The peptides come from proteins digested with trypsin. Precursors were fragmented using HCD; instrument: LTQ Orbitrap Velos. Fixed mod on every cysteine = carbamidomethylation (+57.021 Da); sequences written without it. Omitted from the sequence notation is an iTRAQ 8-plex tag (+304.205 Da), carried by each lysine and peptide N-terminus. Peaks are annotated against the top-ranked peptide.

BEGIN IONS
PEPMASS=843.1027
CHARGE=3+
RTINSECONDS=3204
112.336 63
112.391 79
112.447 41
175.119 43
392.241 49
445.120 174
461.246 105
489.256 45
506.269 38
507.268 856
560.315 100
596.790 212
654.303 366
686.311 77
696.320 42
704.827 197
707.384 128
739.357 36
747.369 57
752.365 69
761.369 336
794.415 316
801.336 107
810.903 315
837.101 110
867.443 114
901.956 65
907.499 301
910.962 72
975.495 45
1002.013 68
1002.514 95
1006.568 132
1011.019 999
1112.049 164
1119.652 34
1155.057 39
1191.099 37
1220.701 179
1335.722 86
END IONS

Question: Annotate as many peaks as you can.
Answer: 175.12 = y1 +R; 461.25 = y4 +GQT; 560.32 = y5 +V; 707.38 = y6 +F; 794.42 = y7 +S; 907.50 = y8 +L; 1006.57 = y9 +V; 1119.65 = y10 +L; 1220.70 = y11 +T; 1335.72 = y12 +D; 1011.02 = y18++; 392.24 = b1 +S; 507.27 = b2 +D; 596.79 = b8++; 654.30 = b9++ +D; 704.83 = b10++ +T; 761.37 = b11++ +L; 810.90 = b12++ +V; 867.44 = b13++ +L; 910.96 = b14++ +S; 1002.01 = y18-H2O++; 1002.51 = y18-NH3++; 489.26 = b2-H2O; 696.32 = b10-NH3++; 752.37 = b11-H2O++; 901.96 = b14-H2O++; 975.50 = b15-H2O++; 837.10 = precursor-H2O+++; 686.31 = internal PSRETD

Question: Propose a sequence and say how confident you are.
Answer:
* SDPSRETDDTLVLSFVGQTR (confidence 99%)

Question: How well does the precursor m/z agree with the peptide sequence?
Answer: theoretical_mz=843.1029; error=-0.2 ppm.

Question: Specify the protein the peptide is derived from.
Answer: Damage-specific DNA binding protein 1 (Ddb1, A0ABK0LHY0, Rattus norvegicus), residues 427 to 446.

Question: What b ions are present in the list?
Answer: b1, b2, b8, b9, b10, b11, b12, b13 and b14.